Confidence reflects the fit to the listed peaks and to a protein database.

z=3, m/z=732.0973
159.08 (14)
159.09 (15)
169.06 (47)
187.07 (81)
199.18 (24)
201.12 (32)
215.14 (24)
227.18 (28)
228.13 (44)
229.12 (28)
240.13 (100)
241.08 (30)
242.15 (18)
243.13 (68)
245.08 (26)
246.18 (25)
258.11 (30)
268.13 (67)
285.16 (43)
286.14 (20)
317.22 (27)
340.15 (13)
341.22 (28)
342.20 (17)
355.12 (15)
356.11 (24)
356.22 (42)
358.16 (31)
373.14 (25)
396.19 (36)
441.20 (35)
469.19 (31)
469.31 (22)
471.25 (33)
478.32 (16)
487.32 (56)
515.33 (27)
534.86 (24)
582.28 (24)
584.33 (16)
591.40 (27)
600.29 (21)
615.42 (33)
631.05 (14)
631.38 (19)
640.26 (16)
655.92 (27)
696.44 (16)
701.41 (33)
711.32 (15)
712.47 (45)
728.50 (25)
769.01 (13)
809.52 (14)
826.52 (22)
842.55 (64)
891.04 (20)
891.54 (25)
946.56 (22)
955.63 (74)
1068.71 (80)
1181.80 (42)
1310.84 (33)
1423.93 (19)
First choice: EGVQEDILEILLNLKGLAVK
ID confidence: 99%
Molecular formula: C99H172N24O31
Monoisotopic mass: 2193.2620 Da
Bonds covered: 16 of 19
Protein: DNA-directed RNA polymerase subunit alpha (rpoA, B6EPU9)
Position in protein: 72-91
Taxon: Aliivibrio salmonicida
Precursor neutral mass: 2193.270 Da
Residues the ladder does not order: E1-G2, G16-L17, V19-K20
Peaks accounted for:
* 246.18 = y2
* 317.22 = y3
* 487.32 = y5
* 615.42 = y6
* 728.50 = y7
* 842.55 = y8
* 955.63 = y9
* 478.32 = y9^2
* 1068.71 = y10
* 534.86 = y10^2
* 1181.80 = y11
* 591.40 = y11^2
* 1310.84 = y12
* 655.92 = y12^2
* 1423.93 = y13
* 712.47 = y13^2
* 769.01 = y14^2
* 826.52 = y15^2
* 891.04 = y16^2
* 187.07 = b2
* 286.14 = b3
* 946.56 = y17-NH3^2
* 169.06 = b2-H2O
* 268.13 = b3-H2O
* 396.19 = b4-H2O
* 640.26 = b6-H2O
* 159.08 = a2
* 199.18 = int. IL-CO
* 201.12 = int. DI-CO
* 215.14 = int. LE-CO
* 227.18 = int. IL
* 228.13 = int. VQ
* 229.12 = int. DI
* 242.15 = int. GLA
* 243.13 = int. LE
* 245.08 = int. ED
* 258.11 = int. QE
* 285.16 = int. GVQ
* 340.15 = int. EDI-H2O
* 341.22 = int. LLN
* 342.20 = int. DIL
* 355.12 = int. QED-H2O
* 356.22 = int. ILE
* 358.16 = int. EDI
* 373.14 = int. QED
* 471.25 = int. EDIL
* 891.54 = y16^2 iso1

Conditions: Taxonomy: Aliivibrio salmonicida LFI1238. Recorded for this sample: strain: LFI1238; medium: minimal medium with 1% beta-chitin as sole carbon source; time: mid-exponential phase. Digested with trypsin. Spectra from Q Exactive, fragmentation method HCD.